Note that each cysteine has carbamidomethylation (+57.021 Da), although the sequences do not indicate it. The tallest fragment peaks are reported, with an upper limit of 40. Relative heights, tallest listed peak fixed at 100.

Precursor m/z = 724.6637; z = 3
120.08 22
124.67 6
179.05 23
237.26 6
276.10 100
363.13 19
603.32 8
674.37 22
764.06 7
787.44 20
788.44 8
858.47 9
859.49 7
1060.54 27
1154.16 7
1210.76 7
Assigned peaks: 179.05 is y1 +C; 276.10 is y2 +P; 363.13 is y3 +S; 603.32 is b5; 674.37 is b6 +A; 787.44 is b7 +I; 858.47 is b8 +A; 1060.54 is b10 +SD; 120.08 is Imm-F
Peptide: DFRAIAIASDMQDDFISPC 90%
Calculated monoisotopic mass: 2170.9663 Da
Error: +1.3 ppm
Share of listed intensity explained: 84%
Bond coverage: 8 of 18
Source protein: Cytidine deaminase (CDA, P32320)
Protein positions: 81-99
Observed mass: 2170.969 Da

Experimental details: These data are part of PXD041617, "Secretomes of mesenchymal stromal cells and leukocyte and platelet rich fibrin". Sample source (organism): Homo sapiens. Recorded for this sample: material: L-PRF conditioned medium; extract: conditioned medium, 3 kDa ultrafiltration. Cleaved with trypsin. MS instrument: LTQ Orbitrap Elite | fragmentation: HCD.